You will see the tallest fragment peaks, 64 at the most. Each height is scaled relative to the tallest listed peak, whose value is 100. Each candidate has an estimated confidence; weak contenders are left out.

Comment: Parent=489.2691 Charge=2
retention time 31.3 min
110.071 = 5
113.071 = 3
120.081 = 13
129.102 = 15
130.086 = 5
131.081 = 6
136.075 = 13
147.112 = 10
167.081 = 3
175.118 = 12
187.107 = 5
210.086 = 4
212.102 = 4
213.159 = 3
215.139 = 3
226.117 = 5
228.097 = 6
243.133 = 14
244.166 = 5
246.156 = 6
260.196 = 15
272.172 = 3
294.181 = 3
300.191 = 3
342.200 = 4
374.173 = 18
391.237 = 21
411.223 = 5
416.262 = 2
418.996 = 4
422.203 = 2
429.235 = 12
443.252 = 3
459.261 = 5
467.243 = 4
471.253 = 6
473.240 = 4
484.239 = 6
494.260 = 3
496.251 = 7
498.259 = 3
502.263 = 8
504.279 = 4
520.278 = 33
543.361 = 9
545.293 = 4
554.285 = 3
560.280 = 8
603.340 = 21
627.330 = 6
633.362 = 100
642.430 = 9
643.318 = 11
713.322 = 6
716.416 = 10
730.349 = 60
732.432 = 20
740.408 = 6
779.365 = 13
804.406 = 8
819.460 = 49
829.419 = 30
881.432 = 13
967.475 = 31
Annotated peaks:
147.112 y1 +K
260.196 y2 +I
391.237 y3 +M
520.278 y4 +E
633.362 y5 +L
732.432 y6 +V
819.460 y7 +S
129.102 y1-18
130.086 y1-17
502.263 y4-18
228.097 b3-18
131.081 a2
300.191 SVL internal
342.200 VLE internal
374.173 LEM internal
429.235 SVLE internal
473.240 VLEM internal
Likeliest peptide: GTSVLEMIK, 0.99
Modified residues: none
Molecular formula: C42H76N10O14S
Calculated monoisotopic mass: 976.5263 Da
Mass error: -2.7 ppm
Intensity explained: 45%
Backbone bonds with an ion: 7 of 8
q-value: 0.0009

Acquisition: Sample: Polytomella sp. SAG 198.80. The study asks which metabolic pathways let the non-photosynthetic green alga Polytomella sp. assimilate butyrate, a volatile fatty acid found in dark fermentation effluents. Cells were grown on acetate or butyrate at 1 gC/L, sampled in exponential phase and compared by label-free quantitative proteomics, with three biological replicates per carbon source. Sample details: strain: SAG 198.80; material: cells; medium: HBP medium with butyrate (1 gC/L); time: exponential growth phase. Proteins were digested with trypsin. MS/MS acquired on Q Exactive HF.